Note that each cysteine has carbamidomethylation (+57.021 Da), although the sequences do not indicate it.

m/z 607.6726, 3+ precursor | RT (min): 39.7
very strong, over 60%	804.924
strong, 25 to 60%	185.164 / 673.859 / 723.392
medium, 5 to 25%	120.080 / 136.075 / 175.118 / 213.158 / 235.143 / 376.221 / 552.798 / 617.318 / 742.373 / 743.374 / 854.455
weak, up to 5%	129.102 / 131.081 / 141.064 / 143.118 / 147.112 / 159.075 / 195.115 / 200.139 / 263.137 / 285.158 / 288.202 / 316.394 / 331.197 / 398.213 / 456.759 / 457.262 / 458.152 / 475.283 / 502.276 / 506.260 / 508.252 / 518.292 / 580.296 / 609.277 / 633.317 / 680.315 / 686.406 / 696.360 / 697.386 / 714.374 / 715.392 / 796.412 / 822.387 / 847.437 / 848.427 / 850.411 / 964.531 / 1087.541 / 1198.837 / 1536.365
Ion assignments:
ion	m/z
y1 +R	175.118
y2 +I	288.202
y7	847.437
y8^2+ +R	502.276
y9^2+ +T	552.798
y10^2+ +E	617.318
y11^2+ +L	673.859
y12^2+ +V	723.392
y13^2+ +Y	804.924
y14^2+ +V	854.455
b2 +LV	213.158
b3 +Y	376.221
y13-NH3^2+	796.412
a2	185.164
int(VY-CO)	235.143
int(VY)	263.137
Imm-Y	136.075
Candidates, best first:
1. LVYVLETRPYNQGIR - 99%
Calculated monoisotopic mass: 1819.9945 Da
Precursor error: +0.8 ppm
Explained intensity: 77%
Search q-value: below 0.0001
Protein match: Methylthioribose-1-phosphate isomerase (C01G10.9, Q93169)
Species: Caenorhabditis elegans
Neutral mass: 1819.996 Da
Order not shown by the fragments: P9-G13

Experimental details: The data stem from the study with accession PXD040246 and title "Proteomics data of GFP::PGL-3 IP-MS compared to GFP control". Biological source: Caenorhabditis elegans. Experimental condition: material: embryos; treatment: heat stress (26 °C); extract: GFP-Trap immunoprecipitation. The digestion used trypsin. For these measurements the instrument was Orbitrap Exploris 480 and fragmentation was done by HCD.